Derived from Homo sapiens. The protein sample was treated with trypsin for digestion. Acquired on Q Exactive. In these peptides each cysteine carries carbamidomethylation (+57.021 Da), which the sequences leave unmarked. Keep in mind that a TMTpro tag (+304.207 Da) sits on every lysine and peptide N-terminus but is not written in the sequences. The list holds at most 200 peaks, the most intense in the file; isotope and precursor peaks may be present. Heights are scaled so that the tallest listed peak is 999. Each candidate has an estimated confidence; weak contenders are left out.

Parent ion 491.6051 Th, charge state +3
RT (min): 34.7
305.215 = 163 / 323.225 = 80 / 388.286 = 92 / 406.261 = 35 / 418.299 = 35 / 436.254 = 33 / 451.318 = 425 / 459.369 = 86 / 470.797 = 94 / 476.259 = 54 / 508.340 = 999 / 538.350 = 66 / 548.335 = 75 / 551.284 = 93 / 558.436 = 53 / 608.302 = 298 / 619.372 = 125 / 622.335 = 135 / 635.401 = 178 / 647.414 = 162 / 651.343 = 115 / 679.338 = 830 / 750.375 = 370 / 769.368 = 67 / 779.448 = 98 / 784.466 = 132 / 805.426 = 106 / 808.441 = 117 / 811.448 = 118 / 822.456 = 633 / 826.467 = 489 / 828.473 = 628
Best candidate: MDGAASQGK (prob. 0.99)
PTMs: only the fixed ones; Elemental formula: C49[13C]14H107N13[15N]4O20S; Monoisotopic mass: 1471.7950 Da; Precursor mass error: -1.0 ppm; Explained intensity: 49%; Neutral mass: 1471.793 Da; Order taken from the database: S6-Q7
Assignments:
tag ion	305.215
b1	436.254
y1	451.318
y2	508.340
b2	551.284
b3	608.302
y3-NH3	619.372
a4	651.343
b4	679.338
b5	750.375